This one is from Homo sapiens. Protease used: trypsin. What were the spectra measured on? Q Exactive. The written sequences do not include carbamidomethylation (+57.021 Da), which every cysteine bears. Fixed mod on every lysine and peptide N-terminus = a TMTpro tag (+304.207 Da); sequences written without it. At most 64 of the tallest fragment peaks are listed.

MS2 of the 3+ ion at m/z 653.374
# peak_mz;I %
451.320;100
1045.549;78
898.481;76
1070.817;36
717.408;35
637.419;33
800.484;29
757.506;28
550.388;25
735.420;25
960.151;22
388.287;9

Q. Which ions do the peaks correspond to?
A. 451.32 -> y1 +K | 550.39 -> y2 +V | 637.42 -> y3 +S | 800.48 -> y4 +Y | 735.42 -> b4 | 898.48 -> b5 +Y | 1045.55 -> b6 +F | 717.41 -> b4-18

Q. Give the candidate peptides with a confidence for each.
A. DTLTYFIYSVK, confident, 99%

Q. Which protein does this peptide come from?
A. Histone deacetylase complex subunit SAP30 (SAP30, O75446), residues 195 to 205.

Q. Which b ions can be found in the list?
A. b4, b5 and b6.

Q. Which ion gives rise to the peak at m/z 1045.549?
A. The annotation at m/z 1045.549 is b6, which stands for the first 6 residues (DTLTYF), charge 1+.